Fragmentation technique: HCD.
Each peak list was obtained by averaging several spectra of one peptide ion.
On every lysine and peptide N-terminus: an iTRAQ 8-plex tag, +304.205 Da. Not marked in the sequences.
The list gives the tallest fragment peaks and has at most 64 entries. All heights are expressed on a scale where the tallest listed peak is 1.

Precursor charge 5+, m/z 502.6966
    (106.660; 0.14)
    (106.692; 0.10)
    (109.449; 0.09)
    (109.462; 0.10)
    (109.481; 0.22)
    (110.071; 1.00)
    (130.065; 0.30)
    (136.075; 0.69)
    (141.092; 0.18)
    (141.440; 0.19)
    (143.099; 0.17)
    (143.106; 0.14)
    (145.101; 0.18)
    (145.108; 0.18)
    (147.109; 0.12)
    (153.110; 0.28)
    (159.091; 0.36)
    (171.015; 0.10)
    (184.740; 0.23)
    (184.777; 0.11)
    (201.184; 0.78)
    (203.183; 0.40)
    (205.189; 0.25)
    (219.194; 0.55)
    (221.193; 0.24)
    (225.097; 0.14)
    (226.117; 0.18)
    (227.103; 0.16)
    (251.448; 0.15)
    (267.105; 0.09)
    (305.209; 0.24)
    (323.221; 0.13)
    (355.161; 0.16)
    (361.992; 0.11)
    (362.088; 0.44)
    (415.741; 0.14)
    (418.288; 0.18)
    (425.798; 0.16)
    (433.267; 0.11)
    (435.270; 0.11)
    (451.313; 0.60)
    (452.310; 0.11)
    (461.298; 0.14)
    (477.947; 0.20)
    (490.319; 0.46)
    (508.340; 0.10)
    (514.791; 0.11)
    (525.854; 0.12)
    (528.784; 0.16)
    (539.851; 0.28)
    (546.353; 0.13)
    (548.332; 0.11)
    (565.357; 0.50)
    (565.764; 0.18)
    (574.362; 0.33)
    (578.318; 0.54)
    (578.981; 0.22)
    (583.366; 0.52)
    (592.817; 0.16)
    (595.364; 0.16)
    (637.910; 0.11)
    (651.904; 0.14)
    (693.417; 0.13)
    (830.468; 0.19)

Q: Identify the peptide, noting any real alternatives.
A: IKEVSHEWDLVNK
Match confidence: confident, 99%

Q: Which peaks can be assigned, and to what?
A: 110.071 -> imm. H, 451.313 -> y1, 578.318 -> b9³⁺, 583.366 -> b5²⁺, 565.357 -> y2, 490.319 -> b3²⁺, 159.091 -> imm. W, 574.362 -> b5-H2O²⁺, 539.851 -> b4²⁺, 305.209 -> tag ion, 477.947 -> b7³⁺, 418.288 -> b1, 425.798 -> b2²⁺, 651.904 -> b6²⁺, 548.332 -> y2-NH3, 452.310 -> y1+i

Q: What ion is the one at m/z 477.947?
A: The ion at m/z 477.947 is b7³⁺, corresponding to the first 7 residues (IKEVSHE), charge 3+.

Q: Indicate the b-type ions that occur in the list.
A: b1, b2, b3, b4, b5, b6, b7 and b9.